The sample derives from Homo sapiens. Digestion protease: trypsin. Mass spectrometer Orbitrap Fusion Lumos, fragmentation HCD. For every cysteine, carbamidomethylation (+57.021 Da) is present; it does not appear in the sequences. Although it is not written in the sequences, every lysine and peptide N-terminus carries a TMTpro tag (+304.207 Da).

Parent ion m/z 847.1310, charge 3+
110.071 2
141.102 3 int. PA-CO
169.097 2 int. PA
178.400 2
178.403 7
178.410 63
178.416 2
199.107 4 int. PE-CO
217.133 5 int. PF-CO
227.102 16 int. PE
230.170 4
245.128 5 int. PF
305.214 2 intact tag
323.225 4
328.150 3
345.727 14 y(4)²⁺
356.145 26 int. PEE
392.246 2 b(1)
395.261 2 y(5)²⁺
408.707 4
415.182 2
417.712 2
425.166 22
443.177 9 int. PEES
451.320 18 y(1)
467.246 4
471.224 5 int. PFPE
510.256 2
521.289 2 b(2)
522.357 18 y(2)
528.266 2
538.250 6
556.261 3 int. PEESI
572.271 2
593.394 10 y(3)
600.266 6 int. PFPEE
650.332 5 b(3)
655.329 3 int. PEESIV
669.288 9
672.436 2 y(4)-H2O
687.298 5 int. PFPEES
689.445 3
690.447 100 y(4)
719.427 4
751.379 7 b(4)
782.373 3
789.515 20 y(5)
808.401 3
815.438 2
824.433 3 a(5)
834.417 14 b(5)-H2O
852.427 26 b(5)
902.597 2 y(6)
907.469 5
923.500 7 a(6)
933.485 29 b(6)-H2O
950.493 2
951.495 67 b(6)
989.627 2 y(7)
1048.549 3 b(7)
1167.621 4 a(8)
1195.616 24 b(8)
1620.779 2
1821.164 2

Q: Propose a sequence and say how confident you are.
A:
  SEETTVPFPEESIVPAAK (99%)

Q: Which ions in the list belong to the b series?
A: b1, b2, b3, b4, b5, b6, b7 and b8.

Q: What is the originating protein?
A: Protein NPAT (NPAT, Q14207), residues 1040 to 1057.